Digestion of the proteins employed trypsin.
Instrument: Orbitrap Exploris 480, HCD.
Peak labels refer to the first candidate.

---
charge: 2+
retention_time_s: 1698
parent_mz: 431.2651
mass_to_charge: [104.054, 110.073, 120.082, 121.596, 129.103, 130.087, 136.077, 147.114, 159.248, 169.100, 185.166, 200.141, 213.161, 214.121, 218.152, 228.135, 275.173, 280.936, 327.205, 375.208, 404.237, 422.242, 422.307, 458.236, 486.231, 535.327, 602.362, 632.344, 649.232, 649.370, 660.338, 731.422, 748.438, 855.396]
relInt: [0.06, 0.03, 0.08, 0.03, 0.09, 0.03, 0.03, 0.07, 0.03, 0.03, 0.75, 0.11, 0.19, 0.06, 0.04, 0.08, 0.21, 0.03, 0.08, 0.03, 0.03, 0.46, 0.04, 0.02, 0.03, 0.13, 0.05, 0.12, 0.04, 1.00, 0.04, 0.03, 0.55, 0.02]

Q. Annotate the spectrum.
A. 649.370 y6 | 185.166 a2 | 748.438 y7 | 422.242 y4 | 275.173 y3 | 213.161 b2 | 535.327 y5 | 632.344 y6-NH3 | 200.141 y2-H2O | 129.103 y1-H2O | 327.205 b3 | 228.135 int(NI) | 120.082 immonium F | 147.114 y1 | 214.121 int(VN) | 218.152 y2 | 130.087 y1-NH3 | 375.208 int(NIF)

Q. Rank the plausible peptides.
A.
#1 IVNIFGAK	confident, 99%

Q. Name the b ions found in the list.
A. b2 and b3.

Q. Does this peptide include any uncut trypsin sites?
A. Missed cleavages: none.